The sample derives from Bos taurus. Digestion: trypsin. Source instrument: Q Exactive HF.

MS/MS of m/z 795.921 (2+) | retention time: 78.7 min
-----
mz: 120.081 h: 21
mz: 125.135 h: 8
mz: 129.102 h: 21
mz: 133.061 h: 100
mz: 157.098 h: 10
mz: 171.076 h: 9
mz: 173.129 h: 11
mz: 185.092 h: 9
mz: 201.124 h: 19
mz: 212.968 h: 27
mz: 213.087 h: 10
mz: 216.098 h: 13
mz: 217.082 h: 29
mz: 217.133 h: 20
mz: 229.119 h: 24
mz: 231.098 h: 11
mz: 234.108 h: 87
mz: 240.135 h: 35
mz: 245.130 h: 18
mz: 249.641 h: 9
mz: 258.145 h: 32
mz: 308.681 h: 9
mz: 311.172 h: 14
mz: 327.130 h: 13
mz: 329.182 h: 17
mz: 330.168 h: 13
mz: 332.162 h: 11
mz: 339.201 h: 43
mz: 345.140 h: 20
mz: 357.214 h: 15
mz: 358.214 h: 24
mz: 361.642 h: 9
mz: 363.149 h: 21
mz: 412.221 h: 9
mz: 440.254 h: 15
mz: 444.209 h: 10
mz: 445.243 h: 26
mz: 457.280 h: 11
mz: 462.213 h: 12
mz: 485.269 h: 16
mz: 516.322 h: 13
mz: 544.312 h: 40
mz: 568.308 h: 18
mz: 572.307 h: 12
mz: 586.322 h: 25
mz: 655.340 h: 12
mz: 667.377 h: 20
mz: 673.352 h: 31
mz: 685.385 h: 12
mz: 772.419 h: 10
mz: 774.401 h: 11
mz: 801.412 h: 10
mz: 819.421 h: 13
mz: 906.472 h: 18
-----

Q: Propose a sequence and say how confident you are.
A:
  GVTVQTVSPFLVETN: 0.99

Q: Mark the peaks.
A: 120.081 imm F | 129.102 a2+ | 133.061 y1+ | 157.098 b2+ | 173.129 internal VT-CO | 185.092 internal SP | 201.124 internal VT | 213.087 internal ET-H2O | 216.098 y2-H2O+ | 217.082 y2-NH3+ | 217.133 internal PF-CO | 229.119 internal VE | 231.098 internal ET | 234.108 y2+ | 240.135 b3-H2O+ | 245.130 internal PF | 258.145 b3+ | 311.172 internal TVQ-H2O | 329.182 internal TVQ | 330.168 internal VET | 332.162 internal SPF | 339.201 b4-H2O+ | 345.140 y3-H2O+ | 357.214 b4+ | 358.214 internal PFL | 363.149 y3+ | 444.209 y4-H2O+ | 445.243 internal SPFL | 457.280 a5+ | 462.213 y4+ | 485.269 b5+ | 568.308 b6-H2O+ | 586.322 b6+ | 667.377 b7-H2O+ | 685.385 b7+ | 772.419 b8+ | 801.412 y7-H2O+ | 819.421 y7+ | 906.472 y8+

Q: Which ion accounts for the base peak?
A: Ion y1+ is the peak at m/z 133.061: the last residue (N), charge 1+.